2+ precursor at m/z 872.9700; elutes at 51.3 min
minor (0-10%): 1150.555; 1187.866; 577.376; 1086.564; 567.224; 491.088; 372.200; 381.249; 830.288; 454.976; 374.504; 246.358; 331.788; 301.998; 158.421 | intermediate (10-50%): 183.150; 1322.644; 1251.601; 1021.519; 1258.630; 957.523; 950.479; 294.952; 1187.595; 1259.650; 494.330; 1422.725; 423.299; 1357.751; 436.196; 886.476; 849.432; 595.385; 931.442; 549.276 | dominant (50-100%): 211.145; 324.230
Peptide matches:
1) PLIVATEATSNVLGGM[+15.9949]R - 99%
PTMs: oxidation on M16
Formula: C74H129N21O25S
Monoisotopic mass: 1743.9189 Da
Mass error: +3.7 ppm
Explained intensity: 66%
Protein match: Autophagy-related protein 2 homolog B (ATG2B, Q96BY7)
Location: 2042-2058
Taxon: Homo sapiens
Order taken from the database: P1-L2, S10-V12, G14-R17
Fragment assignments: y4 at 436.20 | y5 at 549.28 | y8 at 849.43 | y9 at 950.48 | y10 at 1021.52 | y11 at 1150.56 | y12 at 1251.60 | y13 at 1322.64 | b2 at 211.15 | b3 at 324.23 | b4 at 423.30 | b5 at 494.33 | b6 at 595.39 | y4-CH4SO at 372.20 | y9-CH4SO at 886.48 | y11-CH4SO at 1086.56 | b6-H2O at 577.38 | a2 at 183.15

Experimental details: Sample: Homo sapiens. Digestion of the proteins employed trypsin. The peptide ions were fragmented by HCD.